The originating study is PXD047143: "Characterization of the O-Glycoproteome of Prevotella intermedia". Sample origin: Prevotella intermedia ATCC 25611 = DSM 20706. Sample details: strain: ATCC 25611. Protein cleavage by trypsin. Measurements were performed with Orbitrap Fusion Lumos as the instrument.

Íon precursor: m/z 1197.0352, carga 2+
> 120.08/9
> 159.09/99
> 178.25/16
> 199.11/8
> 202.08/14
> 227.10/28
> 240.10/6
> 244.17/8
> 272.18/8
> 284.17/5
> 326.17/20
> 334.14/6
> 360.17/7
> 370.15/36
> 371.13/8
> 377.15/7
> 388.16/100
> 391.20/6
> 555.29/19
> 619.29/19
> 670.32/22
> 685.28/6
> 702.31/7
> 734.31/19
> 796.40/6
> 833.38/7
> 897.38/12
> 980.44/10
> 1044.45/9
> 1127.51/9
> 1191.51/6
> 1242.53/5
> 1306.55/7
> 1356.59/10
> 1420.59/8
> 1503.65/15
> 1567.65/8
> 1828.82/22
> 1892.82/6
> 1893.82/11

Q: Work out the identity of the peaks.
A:
244.17 y(2) +PK
391.20 y(3) +M[+15.9949]
619.29 y(5) +NN
734.31 y(6) +N[+0.9840]
897.38 y(7) +Y
1044.45 y(8) +F
1191.51 y(9) +F
1306.55 y(10) +D
1420.59 y(11) +N
1567.65 y(12) +F
1892.82 y(15) +PEV
202.08 b(2) +NS
388.16 b(3) +W
555.29 y(5)-CH4SO
670.32 y(6)-CH4SO
833.38 y(7)-CH4SO
980.44 y(8)-CH4SO
1127.51 y(9)-CH4SO
1356.59 y(11)-CH4SO
1503.65 y(12)-CH4SO
1828.82 y(15)-CH4SO
370.15 b(3)-H2O
371.13 b(3)-NH3
360.17 a(3)
199.11 int. PE-CO
227.10 int. PE
326.17 int. PEV
377.15 int. FND
702.31 int. PEVFND
120.08 imm F
159.09 imm W
1893.82 y(15) isotope

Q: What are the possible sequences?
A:
  NSWLPEVFNDFFYN[+0.9840]NNM[+15.9949]PK: 95%

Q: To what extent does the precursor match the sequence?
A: Referenced to the computed m/z of 1197.0308, the error is +3.7 ppm.

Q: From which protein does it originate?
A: Hsp20/alpha crystallin family protein (CTI16_06440, A0A0S3UIN8), residues 5 to 23; it is shared, with other genes numbering 2.

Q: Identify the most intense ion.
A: The peak at m/z 388.16 is b(3): the first 3 residues (NSW), charge 1+.